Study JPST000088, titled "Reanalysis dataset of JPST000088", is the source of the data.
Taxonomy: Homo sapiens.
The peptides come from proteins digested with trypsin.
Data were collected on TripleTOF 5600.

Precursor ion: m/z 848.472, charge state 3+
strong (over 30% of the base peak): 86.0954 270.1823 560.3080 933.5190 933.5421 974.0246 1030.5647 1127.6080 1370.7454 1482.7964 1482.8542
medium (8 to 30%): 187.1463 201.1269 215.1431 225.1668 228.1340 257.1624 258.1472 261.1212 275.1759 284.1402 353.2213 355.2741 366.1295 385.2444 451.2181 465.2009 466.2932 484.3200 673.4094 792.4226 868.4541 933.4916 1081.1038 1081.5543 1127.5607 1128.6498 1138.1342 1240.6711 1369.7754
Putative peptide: VGILTLSDYVLELGHPYLWVQK
Probability correct: 90%
Other candidates: none in contention
Mods: none; Molecular formula: C122H187N27O32; Calculated monoisotopic mass: 2542.3835 Da; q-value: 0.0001; From protein: THO complex subunit 5 (THOC5, Q13769); Precursor neutral mass: 2542.394 Da
Annotation:
- immonium L/I, 86.10
- VQ internal, 228.13
- y2-H2O, 257.16
- y2-NH3, 258.15
- b3, 270.18
- y2, 275.18
- SDY internal, 366.13
- GILT internal, 385.24
- SDYV internal, 465.20
- b5-H2O, 466.29
- b5, 484.32
- y4, 560.31
- y5, 673.41
- y7, 933.52
- y16 2+, 974.02
- y17 2+, 1030.56
- y9, 1127.61
- y10, 1240.67
- y12, 1482.80